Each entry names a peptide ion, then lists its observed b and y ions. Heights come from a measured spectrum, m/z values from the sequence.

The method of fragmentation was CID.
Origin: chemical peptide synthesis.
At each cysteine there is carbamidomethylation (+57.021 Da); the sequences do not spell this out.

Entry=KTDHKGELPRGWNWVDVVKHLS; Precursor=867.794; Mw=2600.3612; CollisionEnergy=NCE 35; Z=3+
        peak     Peak m/z            I   annotation
           1     1123.595          100        b19++
           2     1059.548           68        b18++
           3     1129.103           58        y19++
           4      996.526           57        y17++
           5      960.479           39        b16++
           6     1060.574           29        y18++
           7     1010.013           28        b17++
           8      846.952           26        y14++
           9      903.494           26        y15++
          10      796.395           20           b7
          11      797.452           20           y7
          12      853.432           19        b14++
          13      682.425           17           y6
          14      356.193           16           y3
          15      610.331           16           b5
          16      345.177           13           b3
          17      484.288           13           y4
          18      482.236           12           b4
          19      909.479           10           b8
          20     1186.617            9        y20++
          21      798.426            9        y13++
          22      720.375            8        y12++
          23      896.520            7           y8
          24      583.356            7           y5
          25     1237.140            6        y21++
          26      703.370            6        b12++
          27      691.864            6        y11++
          28      667.352            5           b6
          29      902.966            5        b15++
          30      455.243            5         b8++
          31     1162.633            5          b10
          32     1082.599            4           y9
          33     1248.667            4        b21++
          34     1219.654            3          b11
          35     1196.642            1          y10
          36      334.180            1         b6++
          37      399.229            1         y7++
          38     1405.734            1          b12
          39     1382.722            1          y11
          40     1804.924            1          b15
          41     1006.532            1           b9
          42      292.182            1         y5++
          43     1805.981            1          y15
          44     1439.743            1          y12

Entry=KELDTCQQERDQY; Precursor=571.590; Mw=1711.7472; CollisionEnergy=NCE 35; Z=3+
        peak     Peak m/z            I   annotation
           1      766.344          100        b12++
           2      502.229           13         b8++
           3      644.801           12        b10++
           4      702.315           11        b11++
           5      710.310            9           y5
           6      182.081            6           y1
           7      438.200            6         b7++
           8      581.268            5           y4
           9      747.334            5           b6
          10      838.369            5           y6
          11      486.256            3           b4
          12      483.717            3         y7++
          13      371.229            3           b3
          14      875.393            2           b7
          15      587.304            2           b5
          16      425.167            2           y3
          17      671.770            2        y10++
          18      374.171            2         b6++
          19      614.257            2         y9++
          20      792.833            1        y12++
          21      728.312            1        y11++
          22      419.688            1         y6++
          23      966.428            1           y7
          24      310.140            1           y2
          25      294.155            1         b5++
          26     1003.451            1           b8
          27      258.145            1           b2
          28      355.659            1         y5++
          29      291.138            1         y4++
          30      566.751            1         b9++
          31     1403.622            1          b11
          32     1132.494            1           b9
          33     1126.458            1           y8

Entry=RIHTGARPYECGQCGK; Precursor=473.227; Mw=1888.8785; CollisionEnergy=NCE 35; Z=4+
        peak     Peak m/z            I   annotation
           1      461.536          100       y12+++
           2      691.801           88        y12++
           3      549.245           65           y5
           4      407.251           52           b3
           5      495.219           40       y13+++
           6      709.276           40           y6
           7      742.324           38        y13++
           8      526.791           37         b9++
           9      466.895           37       b12+++
          10      663.290           34        y11++
          11      394.544           32       b10+++
          12      509.581           29       b13+++
          13      204.129           28         b3++
          14      204.134           28           y2
          15      364.165           27           y3
          16      591.312           27        b10++
          17      699.838           27        b12++
          18      355.141           22         y6++
          19      447.888           18       b11+++
          20      442.529           15       y11+++
          21      562.924           15       b14+++
          22      627.771           12        y10++
          23      492.223           11           y4
          24      254.653           10         b4++
          25      189.112           10        b5+++
          26      763.868            9        b13++
          27      671.328            9        b11++
          28      270.192            6           b2
          29      147.113            5           y1
          30      540.905            4       y14+++
          31      275.126            4         y5++
          32      508.299            4           b4
          33      501.194            3         y8++
          34      351.530            3        b9+++
          35      396.733            3         b7++
          36      445.259            3         b8++
          37      636.358            3           b6
          38      838.318            3           y7
          39      283.164            3         b5++
          40      565.320            2           b5
          41      418.850            1       y10+++
          42      318.682            1         b6++
          43     1098.434            1           y9
          44      136.422            1        b3+++
          45      843.883            1        b14++
          46      264.824            1        b7+++
          47      867.396            1        y15++
          48      297.175            1        b8+++
          49      182.586            1         y3++

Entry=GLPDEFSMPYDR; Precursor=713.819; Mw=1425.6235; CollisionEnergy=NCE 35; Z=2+
        peak     Peak m/z            I   annotation
           1      628.766          100        y10++
           2      685.308           25        y11++
           3      550.262           20           y4
           4      877.376           12           b8
           5      681.302            8           y5
           6      768.334            8           y6
           7      915.403            5           y7
           8      659.304            5           b6
           9      746.336            3           b7
          10     1256.525            3          y10
          11      512.235            2           b5
          12     1044.446            2           y8
          13     1252.519            1          b11
          14     1159.472            1           y9
          15      453.209            1           y3
          16     1137.492            1          b10
          17      974.429            1           b9
          18      383.193            1           b4
          19      268.166            1           b3
          20      458.205            1         y7++
          21      580.240            1         y9++
          22      290.146            1           y2
          23     1369.609            1          y11
          24      522.726            1         y8++

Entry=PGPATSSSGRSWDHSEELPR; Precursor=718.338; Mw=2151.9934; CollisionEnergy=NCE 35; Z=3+
        peak     Peak m/z            I   annotation
           1      915.922          100        y16++
           2      865.398           99        y15++
           3      643.792           83        b13++
           4      706.339           78        y11++
           5      867.432           63           y7
           6      999.967           55        y18++
           7      821.882           43        y14++
           8      884.880           34        b17++
           9      712.321           25        b14++
          10      941.422           21        b18++
          11      643.341           17           y5
          12      385.256           17           y3
          13      434.220           17         y7++
          14      730.373           16           y6
          15      586.278           16        b12++
          16      514.298           15           y4
          17      628.289           14        y10++
          18      778.366           13        y13++
          19      323.171           12           b4
          20      424.219           12           b5
          21      985.470           10          b11
          22      755.837            9        b15++
          23      982.459            9           y8
          24      734.850            9        y12++
          25      742.337            7           b9
          26      820.358            7        b16++
          27      252.134            6           b3
          28      493.239            6        b11++
          29      898.438            6          b10
          30     1286.576            6          b13
          31      272.172            5           y2
          32      449.723            5        b10++
          33      685.315            5           b8
          34      598.283            5           b7
          35      511.251            3           b6
          36     1255.570            3          y10
          37      322.174            1         y5++
          38     1171.549            1          b12
          39      365.690            1         y6++
          40     1168.538            1           y9

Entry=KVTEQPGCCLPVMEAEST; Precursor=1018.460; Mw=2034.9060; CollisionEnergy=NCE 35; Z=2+
        peak     Peak m/z            I   annotation
           1     1173.539          100          b10
           2     1450.601           80          y13
           3      958.931           75        b17++
           4      863.382           70           y8
           5      915.415           65        b16++
           6     1369.660           52          b12
           7      586.320           29           b5
           8     1500.701           27          b13
           9      850.894           27        b15++
          10      976.466           22           y9
          11      536.220           21           y5
          12      900.424           20           b8
          13     1629.743           20          b14
          14      815.375           19        b14++
          15     1060.455           14           b9
          16      667.260           11           y6
          17     1136.496           11          y10
          18     1578.660            9          y14
          19     1700.781            8          b15
          20      740.394            8           b7
          21      458.261            8           b4
          22      750.854            7        b13++
          23      587.273            6        b10++
          24      685.334            5        b12++
          25     1353.548            4          y12
          26     1296.527            4          y11
          27      407.177            3           y4
          28     1707.702            3          y15
          29     1808.750            3          y16
          30     1270.592            3          b11
          31      766.329            3           y7
          32      683.372            2           b6
          33      329.218            1           b3
          34      336.140            1           y3
          35     1829.823            1          b16
          36      530.731            1         b9++

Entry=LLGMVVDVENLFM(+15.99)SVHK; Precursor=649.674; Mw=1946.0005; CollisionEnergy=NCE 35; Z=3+
        peak     Peak m/z            I   annotation
           1      860.923          100        y15++
           2      766.893           14        y13++
           3      717.358           11        y12++
           4      917.466            6        y16++
           5      227.175            4           b2
           6      832.413            3        y14++
           7      514.306            2           b5
           8      667.824            2        y11++
           9      284.172            2           y2
          10      284.197            2           b3
          11      415.237            1           b4
          12      613.374            1           b6
          13      610.311            1        y10++
          14      764.376            1           y6
          15      470.272            1           y4
          16      617.308            1           y5
          17      560.776            1         y9++
          18      496.255            1         y8++
          19      991.503            1           y8
          20     1120.546            1           y9
          21      900.955            1        b16++
          22      728.401            1           b7
          23     1070.555            1          b10
          24      877.460            1           y7
          25      439.234            1         y7++
          26      383.240            1           y3
          27      827.470            1           b8
          28      956.512            1           b9
          29      382.692            1         y6++
          30     1219.614            1          y10
          31     1183.639            1          b11
          32     1334.641            1          y11
          33     1433.709            1          y12
          34      309.157            1         y5++
          35     1330.708            1          b12
          36     1532.778            1          y13

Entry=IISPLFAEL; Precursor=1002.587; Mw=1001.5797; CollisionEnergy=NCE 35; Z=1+
        peak     Peak m/z            I   annotation
           1      689.387          100           y6
           2      871.492           74           b8
           3      776.419           56           y7
           4      671.413           38           b6
           5      742.450           32           b7
           6      524.344            5           b5
           7      889.503            4           y8
           8      479.250            4           y4
           9      411.260            3           b4
          10      592.334            1           y5
          11      332.182            1           y3

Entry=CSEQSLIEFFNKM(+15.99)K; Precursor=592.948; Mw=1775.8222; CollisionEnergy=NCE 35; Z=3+
        peak     Peak m/z            I   annotation
           1      765.387          100        y12++
           2      808.903           45        y13++
           3      700.866           42        y11++
           4      636.836           38        y10++
           5      536.286           24           y4
           6      536.778           24         y8++
           7      480.236           16         y7++
           8      415.715           12         y6++
           9      683.354            9           y5
          10      505.171            8           b4
          11      959.466            8           y7
          12      830.423            7           y6
          13      248.070            7           b2
          14      705.287            5           b6
          15      377.113            4           b3
          16      947.414            4           b8
          17      342.181            4         y5++
          18      422.243            4           y3
          19      815.866            3        b13++
          20      294.148            3           y2
          21      818.371            2           b7
          22      742.348            2        b12++
          23     1072.550            2           y8
          24      268.647            1         y4++
          25     1094.482            1           b9
          26     1272.666            1          y10
          27     1483.689            1          b12
          28     1241.551            1          b10

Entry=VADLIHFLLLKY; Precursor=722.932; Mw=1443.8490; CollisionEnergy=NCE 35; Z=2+
        peak     Peak m/z            I   annotation
           1     1135.687          100          b10
           2     1022.603           58           b9
           3      933.556           41           y7
           4      796.435           29           b7
           5      796.497           29           y6
           6      909.519           28           b8
           7      649.367           25           b6
           8      649.428           25           y5
           9      637.879           22        y10++
          10      310.176           19           y2
          11     1046.640           14           y8
          12      536.344           12           y4
          13      423.260           10           y3
          14      568.347            8        b10++
          15      286.140            8           b3
          16      399.224            8           b4
          17      512.308            7           b5
          18      632.395            7        b11++
          19      673.398            7        y11++
          20      580.366            7         y9++
          21     1274.751            4          y10
          22      467.281            4         y7++
          23      511.805            3         b9++
          24     1159.724            2           y9
          25      523.823            2         y8++
          26     1263.782            1          b11
          27      455.263            1         b8++
          28     1345.788            1          y11
          29      325.187            1         b6++